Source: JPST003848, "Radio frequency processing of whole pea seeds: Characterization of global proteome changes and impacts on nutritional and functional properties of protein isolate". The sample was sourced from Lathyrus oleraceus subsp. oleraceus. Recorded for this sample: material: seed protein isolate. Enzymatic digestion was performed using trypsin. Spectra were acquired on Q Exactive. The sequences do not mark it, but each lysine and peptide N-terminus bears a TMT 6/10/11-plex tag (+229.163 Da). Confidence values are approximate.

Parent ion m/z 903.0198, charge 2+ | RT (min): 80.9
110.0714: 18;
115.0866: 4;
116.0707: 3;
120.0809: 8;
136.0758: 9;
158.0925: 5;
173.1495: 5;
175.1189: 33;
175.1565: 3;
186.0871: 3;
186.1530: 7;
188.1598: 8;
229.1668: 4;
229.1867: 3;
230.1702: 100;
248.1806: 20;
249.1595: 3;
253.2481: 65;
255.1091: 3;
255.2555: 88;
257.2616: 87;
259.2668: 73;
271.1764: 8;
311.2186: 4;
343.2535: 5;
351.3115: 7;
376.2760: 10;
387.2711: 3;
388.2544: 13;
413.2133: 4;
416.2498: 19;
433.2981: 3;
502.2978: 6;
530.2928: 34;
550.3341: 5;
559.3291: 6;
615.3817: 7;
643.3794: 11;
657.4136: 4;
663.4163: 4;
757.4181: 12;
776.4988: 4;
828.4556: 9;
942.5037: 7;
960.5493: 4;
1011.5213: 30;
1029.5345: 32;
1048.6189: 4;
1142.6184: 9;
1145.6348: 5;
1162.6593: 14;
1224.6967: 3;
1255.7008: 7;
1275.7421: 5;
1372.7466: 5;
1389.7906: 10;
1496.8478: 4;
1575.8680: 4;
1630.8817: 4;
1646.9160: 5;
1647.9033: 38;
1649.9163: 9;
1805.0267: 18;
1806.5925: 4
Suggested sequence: WNINANSLLYVIR 99%
Mods: only the fixed ones
Chemical formula: C81[13C]4H134N21[15N]O21
Calculated mass: 1804.0198 Da
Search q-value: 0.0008
Neutral mass: 1804.025 Da
Peptide ends: one end was not made by the enzyme
Residues the ladder does not order: V11-I12
Peak identities:
110.0714: 18 "?";
115.0866: 4 "?";
116.0707: 3 "?";
120.0809: 8 "?";
136.0758: 9 "imm Y";
158.0925: 5 "y1-NH3+";
173.1495: 5 "?";
175.1189: 33 "y1+";
175.1565: 3 "?";
186.0871: 3 "?";
186.1530: 7 "?";
188.1598: 8 "?";
229.1668: 4 "?";
229.1867: 3 "?";
230.1702: 100 "tag ion";
248.1806: 20 "?";
249.1595: 3 "?";
253.2481: 65 "?";
255.1091: 3 "?";
255.2555: 88 "?";
257.2616: 87 "?";
259.2668: 73 "?";
271.1764: 8 "y2-NH3+";
311.2186: 4 "?";
343.2535: 5 "?";
351.3115: 7 "?";
376.2760: 10 "?";
387.2711: 3 "y3+";
388.2544: 13 "a1+";
413.2133: 4 "int NINA";
416.2498: 19 "b1+";
433.2981: 3 "?";
502.2978: 6 "a2+";
530.2928: 34 "b2+";
550.3341: 5 "y4+";
559.3291: 6 "?";
615.3817: 7 "a3+";
643.3794: 11 "b3+";
657.4136: 4 "?";
663.4163: 4 "y5+";
757.4181: 12 "b4+";
776.4988: 4 "y6+";
828.4556: 9 "b5+";
942.5037: 7 "b6+";
960.5493: 4 "y8-NH3+";
1011.5213: 30 "b7-H2O+";
1029.5345: 32 "b7+";
1048.6189: 4 "y9+";
1142.6184: 9 "b8+";
1145.6348: 5 "y10-NH3+";
1162.6593: 14 "y10+";
1224.6967: 3 "?";
1255.7008: 7 "b9+";
1275.7421: 5 "y11+";
1372.7466: 5 "y12-NH3+";
1389.7906: 10 "y12+";
1496.8478: 4 "?";
1575.8680: 4 "?";
1630.8817: 4 "?";
1646.9160: 5 "?";
1647.9033: 38 "?";
1649.9163: 9 "?";
1805.0267: 18 "parent+";
1806.5925: 4 "?"